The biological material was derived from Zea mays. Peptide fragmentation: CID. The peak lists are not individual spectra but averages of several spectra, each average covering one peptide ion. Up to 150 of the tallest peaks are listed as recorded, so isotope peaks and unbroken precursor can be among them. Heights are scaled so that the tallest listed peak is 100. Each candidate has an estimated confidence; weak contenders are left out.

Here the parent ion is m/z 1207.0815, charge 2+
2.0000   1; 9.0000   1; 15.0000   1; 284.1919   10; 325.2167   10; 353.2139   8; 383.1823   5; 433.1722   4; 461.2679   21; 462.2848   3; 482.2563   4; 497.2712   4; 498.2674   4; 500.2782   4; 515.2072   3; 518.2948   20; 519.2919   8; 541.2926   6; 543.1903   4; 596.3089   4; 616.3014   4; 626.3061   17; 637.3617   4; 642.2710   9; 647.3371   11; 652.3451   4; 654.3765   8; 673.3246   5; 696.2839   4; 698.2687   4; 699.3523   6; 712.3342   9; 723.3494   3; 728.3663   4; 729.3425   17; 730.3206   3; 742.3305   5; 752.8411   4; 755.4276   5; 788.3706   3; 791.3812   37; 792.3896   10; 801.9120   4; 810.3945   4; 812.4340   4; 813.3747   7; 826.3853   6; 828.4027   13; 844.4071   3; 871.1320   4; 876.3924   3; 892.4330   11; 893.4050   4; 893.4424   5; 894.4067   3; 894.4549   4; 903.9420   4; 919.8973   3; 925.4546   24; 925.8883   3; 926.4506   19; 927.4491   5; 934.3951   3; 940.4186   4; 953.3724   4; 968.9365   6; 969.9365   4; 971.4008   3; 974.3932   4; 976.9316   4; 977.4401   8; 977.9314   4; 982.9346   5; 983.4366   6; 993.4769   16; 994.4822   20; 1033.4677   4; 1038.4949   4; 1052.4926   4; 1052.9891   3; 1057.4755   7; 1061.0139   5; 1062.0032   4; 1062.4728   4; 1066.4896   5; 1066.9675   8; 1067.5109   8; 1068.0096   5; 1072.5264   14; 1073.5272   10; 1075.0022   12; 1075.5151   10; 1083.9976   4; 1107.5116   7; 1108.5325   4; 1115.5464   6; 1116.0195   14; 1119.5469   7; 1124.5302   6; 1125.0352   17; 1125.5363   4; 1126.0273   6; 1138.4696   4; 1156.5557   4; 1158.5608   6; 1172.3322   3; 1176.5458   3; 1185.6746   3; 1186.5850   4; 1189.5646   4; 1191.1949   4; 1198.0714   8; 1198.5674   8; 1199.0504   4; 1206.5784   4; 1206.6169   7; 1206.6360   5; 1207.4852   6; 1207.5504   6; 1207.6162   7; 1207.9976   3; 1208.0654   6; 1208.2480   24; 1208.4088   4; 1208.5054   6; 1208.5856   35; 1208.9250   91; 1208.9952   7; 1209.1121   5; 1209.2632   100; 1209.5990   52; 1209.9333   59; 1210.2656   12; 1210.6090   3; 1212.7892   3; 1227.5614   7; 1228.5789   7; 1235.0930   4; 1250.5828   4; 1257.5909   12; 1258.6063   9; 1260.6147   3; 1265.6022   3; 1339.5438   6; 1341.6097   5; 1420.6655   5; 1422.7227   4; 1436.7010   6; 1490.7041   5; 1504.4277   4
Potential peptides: {"VAIPDTDNVFNAYTTGSEGPVVF": "firm, 99%"}
Monoisotopic mass: 2412.1485 Da | Explained intensity: 31% | Backbone bonds with an ion: 13 of 22 | Order not fixed by the main ion series: V1-I3, P4-D7, G16-S17, P20-F23
Fragment matches: y12-H2O (1209.5990) | y8 (791.3812) | b9 (925.4546) | y4 (461.2679) | y5 (518.2948) | b9 iso1 (926.4506) | y10 (993.4769) | b10 (1072.5264) | b12 (1257.5909) | y6 (647.3371) | y9 (892.4330) | b3 (284.1919) | b10 iso1 (1073.5272) | y8 iso1 (792.3896) | b7 (712.3342) | b12 iso1 (1258.6063) | internal-PDTDNV (642.2710) | precursor-H2O++ (1198.0714) | precursor-H2O++ iso1 (1198.5674) | y5 iso1 (519.2919) | internal-GPVV (353.2139) | y12 iso1 (1228.5789) | y12 (1227.5614) | a11 (1158.5608) | b8 (826.3853) | b13 (1420.6655) | y13 (1341.6097) | internal-EGPV (383.1823) | y9 iso1 (893.4424) | b9 iso2 (927.4491) | y11 (1156.5557) | precursor-H2O++ iso2 (1199.0504) | y9 iso2 (894.4549) | internal-PDTDN (543.1903) | b11 (1186.5850) | y12-H2O iso1 (1210.6090)